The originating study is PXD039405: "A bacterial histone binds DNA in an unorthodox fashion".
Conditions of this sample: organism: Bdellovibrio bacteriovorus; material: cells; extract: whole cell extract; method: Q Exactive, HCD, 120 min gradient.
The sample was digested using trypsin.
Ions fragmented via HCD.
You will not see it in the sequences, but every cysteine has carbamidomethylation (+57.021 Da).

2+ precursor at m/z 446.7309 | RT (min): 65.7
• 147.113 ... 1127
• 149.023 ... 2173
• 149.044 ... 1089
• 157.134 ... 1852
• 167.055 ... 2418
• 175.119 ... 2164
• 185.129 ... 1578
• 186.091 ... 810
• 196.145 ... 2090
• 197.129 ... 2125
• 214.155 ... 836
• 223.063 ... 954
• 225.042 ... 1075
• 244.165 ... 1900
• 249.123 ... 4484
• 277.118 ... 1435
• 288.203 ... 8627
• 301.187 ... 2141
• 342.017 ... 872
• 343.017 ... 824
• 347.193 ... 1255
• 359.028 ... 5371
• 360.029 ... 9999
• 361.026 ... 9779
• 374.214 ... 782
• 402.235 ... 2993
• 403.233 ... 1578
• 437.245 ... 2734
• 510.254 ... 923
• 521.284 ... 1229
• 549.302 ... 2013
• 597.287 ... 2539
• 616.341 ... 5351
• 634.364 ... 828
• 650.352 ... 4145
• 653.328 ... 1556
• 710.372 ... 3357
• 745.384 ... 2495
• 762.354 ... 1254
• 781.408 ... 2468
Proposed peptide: FENVDIR
Assignment confidence: confident
Mods: none
Monoisotopic mass: 891.4450 Da
Error: +2.5 ppm
Intensity explained: 25%
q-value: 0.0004
Source protein: Polysaccharide biosynthesis protein (B9G79_10490, A0A1Z3N944)
Protein positions: 227-233
Organism: Bdellovibrio bacteriovorus
Peak assignments: y1 (175.119); a2 (249.123); b2 (277.118); y2 (288.203); y3 (403.233); y5 (616.341); y6 (745.384)
Further peaks fit a co-eluting peptide: QLTFTGPK (2+), giving y1 (147.113); y2 (244.165); y3 (301.187); y4 (402.235); y5 (549.302); y6 (650.352)